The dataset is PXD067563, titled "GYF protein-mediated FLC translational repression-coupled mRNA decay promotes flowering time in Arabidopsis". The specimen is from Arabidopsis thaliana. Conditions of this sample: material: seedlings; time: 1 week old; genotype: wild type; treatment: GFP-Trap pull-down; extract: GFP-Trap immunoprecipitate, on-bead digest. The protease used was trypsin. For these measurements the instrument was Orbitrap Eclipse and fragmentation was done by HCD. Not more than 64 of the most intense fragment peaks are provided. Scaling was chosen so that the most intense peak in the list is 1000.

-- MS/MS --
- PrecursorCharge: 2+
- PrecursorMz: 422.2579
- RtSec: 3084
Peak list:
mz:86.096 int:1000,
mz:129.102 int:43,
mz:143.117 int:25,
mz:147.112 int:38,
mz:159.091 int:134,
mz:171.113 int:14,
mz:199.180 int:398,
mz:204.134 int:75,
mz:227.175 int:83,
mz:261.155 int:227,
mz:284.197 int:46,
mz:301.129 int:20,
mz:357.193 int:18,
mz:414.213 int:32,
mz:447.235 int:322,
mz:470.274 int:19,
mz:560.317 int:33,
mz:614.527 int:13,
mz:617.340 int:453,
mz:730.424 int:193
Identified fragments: 147.112 [y1 +K], 204.134 [y2 +G], 261.155 [y3 +G], 447.235 [y4 +W], 560.317 [y5 +I], 617.340 [y6 +G], 730.424 [y7 +L], 227.175 [b2 +IL], 284.197 [b3 +G], 129.102 [y1-H2O], 199.180 [a2], 143.117 [int LG-CO], 171.113 [int LG], 301.129 [int WGG], 357.193 [int GIW], 414.213 [int GIWG], 470.274 [int LGIW], 86.096 [imm L/I], 159.091 [imm W]
Peptide call: ILGIWGGK
Confidence: 99%
PTMs: none
Monoisotopic mass: 842.5014 Da
Bonds covered: 7 of 7
Peptide ends: one end was not made by the enzyme